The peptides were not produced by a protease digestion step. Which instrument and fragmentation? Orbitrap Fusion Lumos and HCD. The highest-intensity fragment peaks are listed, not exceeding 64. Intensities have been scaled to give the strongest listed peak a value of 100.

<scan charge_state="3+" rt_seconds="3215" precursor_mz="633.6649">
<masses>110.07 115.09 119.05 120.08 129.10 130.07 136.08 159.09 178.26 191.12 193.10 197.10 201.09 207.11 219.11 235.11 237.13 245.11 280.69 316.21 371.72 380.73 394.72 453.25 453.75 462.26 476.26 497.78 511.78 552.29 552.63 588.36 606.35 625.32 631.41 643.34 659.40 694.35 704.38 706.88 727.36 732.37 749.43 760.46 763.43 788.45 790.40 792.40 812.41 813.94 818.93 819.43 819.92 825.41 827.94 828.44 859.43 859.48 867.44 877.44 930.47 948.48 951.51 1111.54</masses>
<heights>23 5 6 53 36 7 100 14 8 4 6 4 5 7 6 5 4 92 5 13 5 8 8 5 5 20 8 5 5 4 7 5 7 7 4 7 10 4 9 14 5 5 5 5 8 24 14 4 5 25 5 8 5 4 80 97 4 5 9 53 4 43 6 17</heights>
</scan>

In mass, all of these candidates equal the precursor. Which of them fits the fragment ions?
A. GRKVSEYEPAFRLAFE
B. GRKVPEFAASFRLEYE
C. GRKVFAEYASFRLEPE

C, peptide GRKVFAEYASFRLEPE. Matching the b and y ions to the spectrum gives 0 for A, 0 for B and 15 for C.

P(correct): 0.99
Marked peaks: 245.11 (y_2), 643.34 (y_5), 790.40 (y_6), 877.44 (y_7), 948.48 (y_8), 1111.54 (y_9), 588.36 (b_5), 659.40 (b_6), 788.45 (b_7), 394.72 (b_7 2+), 951.51 (b_8), 476.26 (b_8 2+), 511.78 (b_9 2+), 706.88 (b_12 2+), 827.94 (b_14 2+), 859.43 (y_7-H2O), 930.47 (y_8-H2O), 197.10 (b_2-NH3), 818.93 (b_14-H2O 2+), 819.43 (b_14-NH3 2+), 631.41 (a_6), 191.12 (int. FA-CO), 201.09 (int. AE), 207.11 (int. YA-CO), 219.11 (int. FA), 235.11 (int. YA), 120.08 (F immonium), 136.08 (Y immonium), 828.44 (b_14 2+ 13C)